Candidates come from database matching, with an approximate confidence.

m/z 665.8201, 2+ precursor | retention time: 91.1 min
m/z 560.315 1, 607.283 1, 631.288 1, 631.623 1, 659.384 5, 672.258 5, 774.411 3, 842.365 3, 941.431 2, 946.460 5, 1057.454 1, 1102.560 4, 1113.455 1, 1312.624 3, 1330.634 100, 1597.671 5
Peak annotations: [(560.315, "y6"), (659.384, "y7"), (672.258, "b6"), (774.411, "y8"), (842.365, "b8"), (941.431, "b9"), (946.460, "y10"), (1102.560, "y11"), (1330.634, "prec")]
Potential peptides:
* (ac)-ADRGDDVAVGASR (0.99)
Molecular formula: C52H87N19O22 | Monoisotopic mass: 1329.6273 Da | Precursor error: -1.2 ppm | Matched intensity: 90% | Backbone bonds with an ion: 7 of 12 | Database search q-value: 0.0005 | Protein: Uncharacterized protein (LOC112290289, A9TSE1) | Position in protein: 2-14 | Residues the ladder does not order: A1-D2, G4-D5, G10-R13

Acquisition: Origin (species): Physcomitrium patens. Protease used: trypsin. Which instrument? LTQ Orbitrap Velos.